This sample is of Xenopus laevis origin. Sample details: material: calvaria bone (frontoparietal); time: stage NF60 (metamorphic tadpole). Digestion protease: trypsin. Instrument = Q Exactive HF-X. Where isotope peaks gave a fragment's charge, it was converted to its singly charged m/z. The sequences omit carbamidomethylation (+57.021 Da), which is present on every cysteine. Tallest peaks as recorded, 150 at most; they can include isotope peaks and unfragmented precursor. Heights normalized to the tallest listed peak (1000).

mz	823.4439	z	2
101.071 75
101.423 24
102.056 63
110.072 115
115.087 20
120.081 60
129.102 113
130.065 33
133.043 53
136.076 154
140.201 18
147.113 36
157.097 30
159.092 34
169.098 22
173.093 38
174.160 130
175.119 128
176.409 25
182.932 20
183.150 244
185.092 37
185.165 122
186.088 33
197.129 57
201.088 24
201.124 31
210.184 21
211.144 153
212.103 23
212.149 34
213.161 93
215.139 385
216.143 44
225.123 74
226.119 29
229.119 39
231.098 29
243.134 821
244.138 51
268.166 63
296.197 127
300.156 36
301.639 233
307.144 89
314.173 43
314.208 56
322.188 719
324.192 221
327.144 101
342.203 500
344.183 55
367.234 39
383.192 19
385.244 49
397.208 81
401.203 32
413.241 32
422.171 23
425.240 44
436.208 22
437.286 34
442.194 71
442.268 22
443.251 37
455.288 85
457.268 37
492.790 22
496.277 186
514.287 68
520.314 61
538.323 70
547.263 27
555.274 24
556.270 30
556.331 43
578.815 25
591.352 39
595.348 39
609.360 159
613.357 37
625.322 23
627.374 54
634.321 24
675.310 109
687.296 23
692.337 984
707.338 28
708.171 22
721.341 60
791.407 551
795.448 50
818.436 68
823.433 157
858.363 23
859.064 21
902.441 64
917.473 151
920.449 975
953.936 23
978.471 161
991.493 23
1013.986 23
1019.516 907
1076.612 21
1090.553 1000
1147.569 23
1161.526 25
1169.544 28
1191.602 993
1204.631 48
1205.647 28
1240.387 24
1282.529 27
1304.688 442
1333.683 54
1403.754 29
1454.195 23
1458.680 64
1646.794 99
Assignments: y10 at 1090.553 | y11 at 1191.602 | y6 at 692.337 | y8 at 920.449 | y9 at 1019.516 | b2 at 243.134 | y2 at 322.188 | y7 at 791.407 | b3 at 342.203 | y12 at 1304.688 | a2 at 215.139 | b3-H2O at 324.192 | b6-H2O at 609.360 | y1 at 175.119 | int LV-CO at 185.165 | y6-NH3 at 675.310 | int LV at 213.161 | b4 at 455.288 | int EVPA at 397.208 | b2-H2O at 225.123 | b5-H2O at 538.323 | y8-H2O at 902.441 | int VPA at 268.166 | a1 at 102.056 | imm. F at 120.081 | int VP at 197.129 | a3 at 314.208 | b6 at 627.374 | b2 iso1 at 244.138 | int VLTA at 385.244 | a2 iso1 at 216.143 | int VEVP at 425.240 | b5 at 556.331 | int VE at 229.119 | int TA at 173.093 | int AVE at 300.156 | int TAVE at 401.203 | int VE-CO at 201.124 | y13 at 1403.754 | int PA at 169.098
Matches:
* ELVLTAVEVPASDFR - 0.99
Precursor error: +0.6 ppm; Backbone bonds with an ion: 10 of 14; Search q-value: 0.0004; From protein: LOC494811 protein (LOC494811, Q63ZG5); Order taken from the database: E1-L2, P10-D13